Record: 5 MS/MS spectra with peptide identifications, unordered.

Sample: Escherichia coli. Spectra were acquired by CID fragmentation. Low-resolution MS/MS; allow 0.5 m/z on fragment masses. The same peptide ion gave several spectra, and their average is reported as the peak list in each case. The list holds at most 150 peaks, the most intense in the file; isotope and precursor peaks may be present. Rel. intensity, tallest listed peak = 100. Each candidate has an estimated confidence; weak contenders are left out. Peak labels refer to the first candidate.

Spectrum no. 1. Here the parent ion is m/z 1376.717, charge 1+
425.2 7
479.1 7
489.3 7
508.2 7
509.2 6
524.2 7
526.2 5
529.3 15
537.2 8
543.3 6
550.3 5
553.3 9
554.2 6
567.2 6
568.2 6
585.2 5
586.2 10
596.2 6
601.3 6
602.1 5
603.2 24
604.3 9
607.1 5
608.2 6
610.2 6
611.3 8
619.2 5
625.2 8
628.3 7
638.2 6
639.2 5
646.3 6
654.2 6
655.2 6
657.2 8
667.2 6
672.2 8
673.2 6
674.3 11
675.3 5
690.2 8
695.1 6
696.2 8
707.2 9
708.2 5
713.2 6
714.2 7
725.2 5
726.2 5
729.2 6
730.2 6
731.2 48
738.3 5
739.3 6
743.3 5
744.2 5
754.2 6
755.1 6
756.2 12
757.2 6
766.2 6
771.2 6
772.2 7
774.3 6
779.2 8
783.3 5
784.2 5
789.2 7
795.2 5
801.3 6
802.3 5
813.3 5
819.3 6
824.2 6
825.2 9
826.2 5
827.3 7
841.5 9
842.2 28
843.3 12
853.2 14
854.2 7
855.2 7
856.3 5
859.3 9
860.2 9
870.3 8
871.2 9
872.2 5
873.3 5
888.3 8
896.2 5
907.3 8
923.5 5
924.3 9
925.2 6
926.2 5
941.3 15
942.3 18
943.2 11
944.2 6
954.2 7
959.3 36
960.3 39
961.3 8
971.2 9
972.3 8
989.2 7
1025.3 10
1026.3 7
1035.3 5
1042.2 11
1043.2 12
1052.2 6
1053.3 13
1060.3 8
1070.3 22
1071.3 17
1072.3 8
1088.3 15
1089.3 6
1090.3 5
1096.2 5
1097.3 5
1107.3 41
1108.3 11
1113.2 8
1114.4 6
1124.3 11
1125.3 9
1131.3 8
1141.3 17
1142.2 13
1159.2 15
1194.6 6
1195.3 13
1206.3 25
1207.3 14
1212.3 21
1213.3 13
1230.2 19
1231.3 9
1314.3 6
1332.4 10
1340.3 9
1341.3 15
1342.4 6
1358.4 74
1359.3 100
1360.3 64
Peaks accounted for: y8 731.2 | y9 859.3 | y10 960.3 | y11 1107.3 | y12 1206.3 | b9 888.3 | b10 959.3 | b11 1088.3 | y9-17 842.2 | y10-18 942.3 | b8-18 756.2 | b10-18 941.3 | b11-18 1070.3 | b12-18 1141.3 | b13-18 1212.3 | precursor-18 1358.4 | b8-18 13C 757.2 | y9-17 13C 843.3 | y10-18 13C 943.2 | y10 13C 961.3 | b11-18 13C 1071.3 | b11 13C 1089.3 | y11 13C 1108.3 | b12-18 13C 1142.2 | y12 13C 1207.3 | b13-18 13C 1213.3
Leading candidate: VAVFTQGANAEAAK
Match probability: 99%
Calculated mass: 1375.7096 Da; Backbone bonds with an ion: 8 of 13

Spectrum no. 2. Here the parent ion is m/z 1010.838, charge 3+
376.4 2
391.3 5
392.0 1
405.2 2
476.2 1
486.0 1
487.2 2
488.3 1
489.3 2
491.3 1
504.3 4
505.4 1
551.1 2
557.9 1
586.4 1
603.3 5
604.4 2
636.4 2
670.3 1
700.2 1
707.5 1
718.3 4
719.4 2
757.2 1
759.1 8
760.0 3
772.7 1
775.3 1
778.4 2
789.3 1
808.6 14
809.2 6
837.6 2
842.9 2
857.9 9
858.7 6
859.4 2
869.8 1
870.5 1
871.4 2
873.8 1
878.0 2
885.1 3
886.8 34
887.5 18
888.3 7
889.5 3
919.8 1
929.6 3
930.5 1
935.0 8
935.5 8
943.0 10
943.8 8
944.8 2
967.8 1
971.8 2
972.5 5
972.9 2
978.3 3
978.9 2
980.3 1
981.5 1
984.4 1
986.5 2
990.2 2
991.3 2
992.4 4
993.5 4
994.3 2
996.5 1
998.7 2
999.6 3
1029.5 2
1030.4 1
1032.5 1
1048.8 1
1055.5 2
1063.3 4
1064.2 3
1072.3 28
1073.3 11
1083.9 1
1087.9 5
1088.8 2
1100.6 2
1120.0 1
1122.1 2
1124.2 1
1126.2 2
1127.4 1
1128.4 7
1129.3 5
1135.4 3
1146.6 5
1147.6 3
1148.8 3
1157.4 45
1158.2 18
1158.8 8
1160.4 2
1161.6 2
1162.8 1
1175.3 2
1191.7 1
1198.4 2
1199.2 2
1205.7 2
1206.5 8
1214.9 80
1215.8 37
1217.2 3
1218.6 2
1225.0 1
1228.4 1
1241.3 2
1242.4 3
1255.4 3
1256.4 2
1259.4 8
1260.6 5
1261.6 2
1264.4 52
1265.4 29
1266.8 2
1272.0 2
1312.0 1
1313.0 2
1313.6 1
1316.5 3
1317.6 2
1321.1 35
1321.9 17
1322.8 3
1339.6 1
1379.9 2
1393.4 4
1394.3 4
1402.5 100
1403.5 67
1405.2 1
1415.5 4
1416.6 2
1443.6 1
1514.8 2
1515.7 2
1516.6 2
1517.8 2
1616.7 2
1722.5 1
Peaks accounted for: y6 636.4 | y10 972.5 | y12 1100.6 | y15 1516.6 | y15^2+ 759.1 | y16^2+ 808.6 | y17^2+ 857.9 | y18^2+ 886.8 | y19^2+ 943.0 | y21^2+ 1072.3 | y23^2+ 1157.4 | y24^2+ 1214.9 | y25^2+ 1264.4 | y27^2+ 1402.5 | b3 391.3 | b4 504.3 | b5 603.3 | b6 718.3 | b10 1146.6 | b11 1259.4 | b12 1316.5 | b8-17 871.4 | b9-18 999.6 | b25^2+ or y26^2+ 1321.1 | b4 13C 505.4 | b5 13C 604.4 | b6 13C 719.4 | b10 13C 1147.6 | b11 13C 1260.6 | b12 13C 1317.6
Leading candidate: VQYLVDGLEEIGVVC(cam)QQAGGHAAFVDAGK
Match probability: 99%
Calculated mass: 3029.4917 Da; Backbone bonds with an ion: 14 of 28

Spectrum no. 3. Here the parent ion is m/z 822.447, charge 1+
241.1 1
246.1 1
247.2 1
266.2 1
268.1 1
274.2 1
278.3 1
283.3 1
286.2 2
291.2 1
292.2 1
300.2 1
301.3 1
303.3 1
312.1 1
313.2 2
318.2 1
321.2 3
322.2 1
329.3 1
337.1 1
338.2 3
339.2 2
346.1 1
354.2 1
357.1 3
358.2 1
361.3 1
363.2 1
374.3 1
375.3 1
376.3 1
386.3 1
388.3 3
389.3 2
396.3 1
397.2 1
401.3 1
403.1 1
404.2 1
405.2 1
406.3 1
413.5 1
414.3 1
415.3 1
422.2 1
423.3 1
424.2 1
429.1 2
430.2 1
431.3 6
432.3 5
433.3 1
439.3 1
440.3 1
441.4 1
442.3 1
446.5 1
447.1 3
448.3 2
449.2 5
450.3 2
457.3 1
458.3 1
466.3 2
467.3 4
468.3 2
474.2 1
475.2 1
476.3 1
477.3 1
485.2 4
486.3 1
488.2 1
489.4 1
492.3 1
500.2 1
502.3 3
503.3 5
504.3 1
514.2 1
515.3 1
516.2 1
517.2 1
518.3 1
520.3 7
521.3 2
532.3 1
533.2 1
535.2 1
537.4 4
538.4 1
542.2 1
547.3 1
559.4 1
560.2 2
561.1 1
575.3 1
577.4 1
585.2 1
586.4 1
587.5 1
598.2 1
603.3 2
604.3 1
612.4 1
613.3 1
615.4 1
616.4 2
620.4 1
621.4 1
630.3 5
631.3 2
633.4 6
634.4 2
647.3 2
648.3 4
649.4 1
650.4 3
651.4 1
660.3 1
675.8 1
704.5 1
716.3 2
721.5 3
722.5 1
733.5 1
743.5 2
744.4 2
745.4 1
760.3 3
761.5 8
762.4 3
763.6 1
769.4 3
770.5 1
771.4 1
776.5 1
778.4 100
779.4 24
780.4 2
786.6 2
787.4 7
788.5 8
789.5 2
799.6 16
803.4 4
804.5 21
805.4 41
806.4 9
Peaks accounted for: precursor-18 804.5 | precursor-17 805.4
Leading candidate: TALAQYR
Match probability: 99%
Calculated mass: 821.4396 Da; Backbone bonds with an ion: 0 of 6

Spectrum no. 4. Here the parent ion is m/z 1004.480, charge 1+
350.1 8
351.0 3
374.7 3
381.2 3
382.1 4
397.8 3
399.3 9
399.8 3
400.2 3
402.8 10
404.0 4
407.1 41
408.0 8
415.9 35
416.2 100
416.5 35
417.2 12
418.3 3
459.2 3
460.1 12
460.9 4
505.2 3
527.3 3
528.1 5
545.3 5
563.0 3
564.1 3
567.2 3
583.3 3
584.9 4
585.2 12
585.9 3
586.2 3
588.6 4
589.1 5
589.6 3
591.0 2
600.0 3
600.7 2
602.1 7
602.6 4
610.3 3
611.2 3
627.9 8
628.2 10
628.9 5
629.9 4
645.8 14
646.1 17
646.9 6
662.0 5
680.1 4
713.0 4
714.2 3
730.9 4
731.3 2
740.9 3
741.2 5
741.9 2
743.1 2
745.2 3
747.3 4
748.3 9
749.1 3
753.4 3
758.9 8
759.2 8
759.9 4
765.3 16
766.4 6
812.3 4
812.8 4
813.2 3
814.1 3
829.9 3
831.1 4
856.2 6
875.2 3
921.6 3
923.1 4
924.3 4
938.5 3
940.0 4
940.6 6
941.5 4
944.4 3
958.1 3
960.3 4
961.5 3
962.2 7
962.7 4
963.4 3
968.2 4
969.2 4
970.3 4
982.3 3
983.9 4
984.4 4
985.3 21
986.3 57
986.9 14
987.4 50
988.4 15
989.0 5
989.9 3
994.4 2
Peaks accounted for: y4 416.2 | y7 765.3 | b4 460.1 | b6 646.1 | y6-17 585.2 | y7-17 748.3 | b6-18 628.2 | precursor-18 986.3 | b6 13C 646.9 | y7 13C 766.4
Leading candidate: Q(pyro)QYGEGLAR
Match probability: 99%
Calculated mass: 1003.4723 Da; Backbone bonds with an ion: 4 of 8

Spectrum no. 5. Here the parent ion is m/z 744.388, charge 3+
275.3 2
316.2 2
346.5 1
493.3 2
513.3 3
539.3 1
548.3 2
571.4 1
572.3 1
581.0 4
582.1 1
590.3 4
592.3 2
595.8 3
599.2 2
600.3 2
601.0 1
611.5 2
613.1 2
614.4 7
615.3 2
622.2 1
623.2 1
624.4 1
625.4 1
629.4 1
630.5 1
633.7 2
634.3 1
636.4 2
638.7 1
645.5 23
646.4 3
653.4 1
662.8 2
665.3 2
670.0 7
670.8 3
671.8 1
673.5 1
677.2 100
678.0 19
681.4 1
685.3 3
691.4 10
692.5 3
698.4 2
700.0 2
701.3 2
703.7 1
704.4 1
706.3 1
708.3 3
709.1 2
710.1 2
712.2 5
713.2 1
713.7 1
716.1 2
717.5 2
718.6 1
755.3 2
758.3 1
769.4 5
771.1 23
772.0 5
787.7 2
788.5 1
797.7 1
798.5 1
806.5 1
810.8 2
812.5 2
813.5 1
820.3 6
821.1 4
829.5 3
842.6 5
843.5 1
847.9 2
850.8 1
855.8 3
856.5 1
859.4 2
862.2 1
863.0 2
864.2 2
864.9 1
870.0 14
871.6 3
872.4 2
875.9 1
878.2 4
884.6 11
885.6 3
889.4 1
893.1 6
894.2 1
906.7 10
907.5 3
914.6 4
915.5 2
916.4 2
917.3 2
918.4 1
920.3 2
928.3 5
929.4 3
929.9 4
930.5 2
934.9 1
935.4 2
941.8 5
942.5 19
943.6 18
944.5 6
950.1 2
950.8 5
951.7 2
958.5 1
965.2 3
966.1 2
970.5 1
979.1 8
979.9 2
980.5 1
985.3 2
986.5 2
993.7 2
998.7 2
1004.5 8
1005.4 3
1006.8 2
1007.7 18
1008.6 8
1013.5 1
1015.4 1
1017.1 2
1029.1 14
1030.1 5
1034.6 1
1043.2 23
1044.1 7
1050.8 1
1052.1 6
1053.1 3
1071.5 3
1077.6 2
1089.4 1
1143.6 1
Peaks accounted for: y3 275.3 | y5 493.3 | y7 691.4 | y10 1004.5 | y12^2+ 645.5 | y16^2+ 893.1 | y18^3+ 677.2 | b8 942.5 | b9 1071.5 | b13^2+ 771.1 | b15^2+ 870.0 | b18^2+ 1007.7 | b19^2+ 1043.2 | y7 13C 692.5 | y10 13C 1005.4
Leading candidate: SDLMPIREERPTDVVFAGAK
Match probability: 99%
Calculated mass: 2230.1416 Da; Backbone bonds with an ion: 10 of 19